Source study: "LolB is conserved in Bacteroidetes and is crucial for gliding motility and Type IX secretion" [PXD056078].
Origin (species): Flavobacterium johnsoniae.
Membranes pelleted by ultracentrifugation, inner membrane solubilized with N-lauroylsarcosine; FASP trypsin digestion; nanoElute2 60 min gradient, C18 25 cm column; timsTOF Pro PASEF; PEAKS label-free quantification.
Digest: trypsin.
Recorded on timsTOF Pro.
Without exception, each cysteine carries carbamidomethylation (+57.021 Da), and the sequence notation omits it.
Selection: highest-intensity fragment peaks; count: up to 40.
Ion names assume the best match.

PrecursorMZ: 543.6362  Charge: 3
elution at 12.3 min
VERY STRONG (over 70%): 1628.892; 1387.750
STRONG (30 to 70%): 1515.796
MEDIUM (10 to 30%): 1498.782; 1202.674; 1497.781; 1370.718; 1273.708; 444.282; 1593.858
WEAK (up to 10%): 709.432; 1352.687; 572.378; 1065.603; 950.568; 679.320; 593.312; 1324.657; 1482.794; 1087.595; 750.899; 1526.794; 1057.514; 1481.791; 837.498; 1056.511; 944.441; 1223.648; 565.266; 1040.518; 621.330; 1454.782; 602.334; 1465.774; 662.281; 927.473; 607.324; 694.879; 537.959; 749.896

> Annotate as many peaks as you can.
- y4, 444.282
- y5 +K, 572.378
- y6 +H, 709.432
- y7 +Q, 837.498
- y8 +L, 950.568
- y9 +D, 1065.603
- y10 +H, 1202.674
- y11 +A, 1273.708
- y12 +N, 1387.750
- y13 +Q, 1515.796
- b6, 679.320
- b9 +LQH, 1057.514
- b10^2 +K, 593.312
- b13 +PSI, 1482.794
- y12-NH3, 1370.718
- y13-H2O, 1497.781
- y13-NH3, 1498.782
- y13-NH3^2, 749.896
- b6-NH3, 662.281
- b12-NH3, 1352.687
- b13-NH3, 1465.774
- a13, 1454.782
- precursor-NH3^3, 537.959
- precursor, 1628.892

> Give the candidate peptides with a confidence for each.
1. IQNAHDLQHKPSIK - very strong, 99%

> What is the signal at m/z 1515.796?
Ion: y13. m/z: 1515.796. Corresponds to the last 13 residues (QNAHDLQHKPSIK), charge 1+.

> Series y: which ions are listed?
y4, y5, y6, y7, y8, y9, y10, y11, y12 and y13.

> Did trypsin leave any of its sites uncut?
None present.